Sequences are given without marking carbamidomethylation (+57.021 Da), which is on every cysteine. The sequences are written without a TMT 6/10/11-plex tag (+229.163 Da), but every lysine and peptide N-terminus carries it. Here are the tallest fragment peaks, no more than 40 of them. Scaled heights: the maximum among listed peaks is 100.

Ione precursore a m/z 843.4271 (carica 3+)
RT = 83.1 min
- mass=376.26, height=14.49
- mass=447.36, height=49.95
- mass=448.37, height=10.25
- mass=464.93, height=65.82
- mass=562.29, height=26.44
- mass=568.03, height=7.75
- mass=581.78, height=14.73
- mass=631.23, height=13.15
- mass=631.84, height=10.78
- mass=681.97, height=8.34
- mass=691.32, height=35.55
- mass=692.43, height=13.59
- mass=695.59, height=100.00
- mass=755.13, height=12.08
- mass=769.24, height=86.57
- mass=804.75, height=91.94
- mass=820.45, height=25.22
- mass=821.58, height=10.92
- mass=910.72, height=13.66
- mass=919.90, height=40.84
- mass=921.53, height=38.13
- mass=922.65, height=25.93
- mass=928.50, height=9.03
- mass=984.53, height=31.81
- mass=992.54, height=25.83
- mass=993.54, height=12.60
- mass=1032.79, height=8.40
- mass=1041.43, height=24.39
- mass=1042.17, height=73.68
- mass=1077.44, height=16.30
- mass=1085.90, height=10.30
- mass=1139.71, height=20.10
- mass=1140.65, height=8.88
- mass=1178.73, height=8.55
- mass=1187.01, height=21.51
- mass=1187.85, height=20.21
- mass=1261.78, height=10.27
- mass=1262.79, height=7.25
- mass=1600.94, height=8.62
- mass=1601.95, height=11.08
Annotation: 376.26 [y1]; 447.36 [y2]; 448.37 [y2 13C]; 464.93 [b7++]; 562.29 [y3]; 581.78 [b9++]; 631.23 [b10++]; 691.32 [y4]; 692.43 [y4 13C]; 695.59 [b11++]; 769.24 [b12++]; 804.75 [b13++]; 820.45 [y5]; 821.58 [y5 13C]; 910.72 [b15-H2O++]; 919.90 [b15++]; 921.53 [y6]; 922.65 [y6 13C]; 928.50 [b7]; 992.54 [y7]; 993.54 [y7 13C]; 1032.79 [b17-H2O++]; 1041.43 [b17++]; 1085.90 [y18++]; 1139.71 [y8]; 1140.65 [y8 13C]; 1261.78 [b10]; 1262.79 [b10 13C]; 1600.94 [y12]
Best hit: EGRPSGDAYVQFATEEDAK
Chance of being right: 0.99
Chemical formula: C104[13C]8H172N26[15N]2O38 | Calculated monoisotopic mass: 2527.2596 Da | Precursor error: -0.1 ppm | Matched intensity: 79% | Source protein: Epithelial splicing regulatory protein 2 (PAPYR_3049, A0ABQ8UNQ8) | Residues: 312-330 | Organism: Paratrimastix pyriformis | Neutral mass: 2527.259 Da | Stretches of unproven order: G2-D7, A8-Y9

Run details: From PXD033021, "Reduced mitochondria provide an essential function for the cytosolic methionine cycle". Origin (species): Paratrimastix pyriformis. The digestion used trypsin. MS instrument: Orbitrap Fusion | fragmentation: CID. Low-resolution MS/MS; allow 0.5 m/z on fragment masses.